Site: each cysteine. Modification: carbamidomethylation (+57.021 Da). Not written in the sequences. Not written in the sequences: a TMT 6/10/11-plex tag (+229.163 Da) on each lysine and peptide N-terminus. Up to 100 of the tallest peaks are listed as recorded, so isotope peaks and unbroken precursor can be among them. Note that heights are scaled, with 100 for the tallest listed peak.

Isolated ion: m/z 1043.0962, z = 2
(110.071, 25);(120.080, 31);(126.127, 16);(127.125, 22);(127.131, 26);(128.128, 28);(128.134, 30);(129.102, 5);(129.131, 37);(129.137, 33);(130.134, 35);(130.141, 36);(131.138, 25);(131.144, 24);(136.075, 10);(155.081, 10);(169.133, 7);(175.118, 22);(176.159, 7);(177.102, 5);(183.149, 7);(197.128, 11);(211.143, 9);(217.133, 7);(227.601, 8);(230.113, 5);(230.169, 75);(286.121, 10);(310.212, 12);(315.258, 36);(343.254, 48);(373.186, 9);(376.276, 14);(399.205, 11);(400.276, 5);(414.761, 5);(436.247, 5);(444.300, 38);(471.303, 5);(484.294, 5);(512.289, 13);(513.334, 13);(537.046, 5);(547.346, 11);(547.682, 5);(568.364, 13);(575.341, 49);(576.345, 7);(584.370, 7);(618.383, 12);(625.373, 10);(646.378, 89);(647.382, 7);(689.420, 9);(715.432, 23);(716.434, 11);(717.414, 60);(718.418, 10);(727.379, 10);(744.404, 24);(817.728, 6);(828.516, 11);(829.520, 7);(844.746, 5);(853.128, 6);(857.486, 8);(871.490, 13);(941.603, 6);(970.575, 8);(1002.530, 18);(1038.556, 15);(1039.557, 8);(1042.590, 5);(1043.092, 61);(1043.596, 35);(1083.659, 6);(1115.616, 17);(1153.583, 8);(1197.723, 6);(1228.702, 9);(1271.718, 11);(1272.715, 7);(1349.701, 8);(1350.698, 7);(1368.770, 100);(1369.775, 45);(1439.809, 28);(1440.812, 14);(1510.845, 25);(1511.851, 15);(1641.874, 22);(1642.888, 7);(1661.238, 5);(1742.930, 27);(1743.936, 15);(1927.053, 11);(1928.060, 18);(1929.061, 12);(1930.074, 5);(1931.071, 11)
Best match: ITMAAPGMILLPVIMER - 0.99
Chemical formula: C91[13C]4H166N21[15N]O23S3
Calculated monoisotopic mass: 2084.1763 Da
Precursor mass error: +0.7 ppm
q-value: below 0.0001
Protein match: Sideroflexin-2 (Sfxn2, Q925N2)
Location: 233-249
Species: Mus musculus
Marked peaks: [(1368.770, "y12+"), (646.378, "b4+"), (230.169, "intact tag"), (1043.092, "prec++"), (717.414, "b5+"), (575.341, "b3+"), (343.254, "b1+"), (1369.775, "y12+ iso1"), (444.300, "b2+"), (129.131, "reporter"), (130.141, "reporter"), (315.258, "a1+"), (1043.596, "prec++ iso1"), (130.134, "reporter"), (129.137, "reporter"), (128.134, "reporter"), (128.128, "reporter"), (1439.809, "y13+"), (1742.930, "y16+"), (127.131, "reporter"), (131.138, "reporter"), (1510.845, "y14+"), (131.144, "reporter"), (744.404, "y6+"), (175.118, "y1+"), (1641.874, "y15+"), (127.125, "reporter"), (1002.530, "b8+"), (1115.616, "b9+"), (126.127, "reporter"), (1743.936, "y16+ iso1"), (1511.851, "y14+ iso1"), (1440.812, "y13+ iso1"), (512.289, "internal PGMIL"), (871.490, "b7+"), (310.212, "internal LPV"), (618.383, "a4+"), (399.205, "internal PGMI"), (547.346, "a3+"), (1271.718, "y11+"), (197.128, "internal PV"), (625.373, "internal PGMILL"), (286.121, "internal PGM"), (727.379, "y6-NH3+"), (155.081, "internal PG"), (718.418, "b5+ iso1"), (211.143, "internal LP"), (1228.702, "b10+"), (689.420, "a5+"), (970.575, "y8+"), (857.486, "y7+"), (647.382, "b4+ iso1"), (169.133, "internal PV-CO"), (1642.888, "y15+ iso1"), (1272.715, "y11+ iso1"), (183.149, "internal LP-CO"), (576.345, "b3+ iso1"), (1083.659, "y9+")]

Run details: Species: Mus musculus. Conditions of this sample: strain: C57BL/6N; sex: male and female mixed in TMT set. The peptides result from digestion with trypsin. For these measurements the instrument was Orbitrap Exploris 240 and fragmentation was done by HCD.